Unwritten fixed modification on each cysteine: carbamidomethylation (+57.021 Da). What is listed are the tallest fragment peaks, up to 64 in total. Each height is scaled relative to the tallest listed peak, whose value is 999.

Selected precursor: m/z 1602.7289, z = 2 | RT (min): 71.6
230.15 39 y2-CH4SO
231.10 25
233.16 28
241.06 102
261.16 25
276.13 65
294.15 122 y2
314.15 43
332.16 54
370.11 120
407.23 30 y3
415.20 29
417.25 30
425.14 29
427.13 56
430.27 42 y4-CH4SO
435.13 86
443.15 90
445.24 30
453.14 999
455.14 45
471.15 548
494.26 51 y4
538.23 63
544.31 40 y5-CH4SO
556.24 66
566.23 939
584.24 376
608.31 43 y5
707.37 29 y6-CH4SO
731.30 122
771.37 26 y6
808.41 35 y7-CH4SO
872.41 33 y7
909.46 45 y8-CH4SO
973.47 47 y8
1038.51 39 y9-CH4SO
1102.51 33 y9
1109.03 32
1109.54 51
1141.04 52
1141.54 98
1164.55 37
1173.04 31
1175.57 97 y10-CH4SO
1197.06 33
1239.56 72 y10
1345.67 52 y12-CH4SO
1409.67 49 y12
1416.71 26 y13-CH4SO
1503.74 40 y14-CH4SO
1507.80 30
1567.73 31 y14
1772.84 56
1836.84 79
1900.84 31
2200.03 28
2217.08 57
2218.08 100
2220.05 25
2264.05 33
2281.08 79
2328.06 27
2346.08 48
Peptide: CPETLFQPSFIGMESAGIHETTYNSIM(ox)K
Estimated confidence: 90%
PTMs: oxidation on M27
Molecular formula: C140H214N34O46S3
Error: -5.7 ppm
Matched intensity: 17%
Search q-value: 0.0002
Order taken from the database: C1-E14, S15-A16, G17-I18, M27-K28

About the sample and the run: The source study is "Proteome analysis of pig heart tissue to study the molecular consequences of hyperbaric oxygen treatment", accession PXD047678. Sample from Sus scrofa domesticus. Peptides were produced with trypsin as the protease. Fragment spectra were generated by HCD and measured on Q Exactive.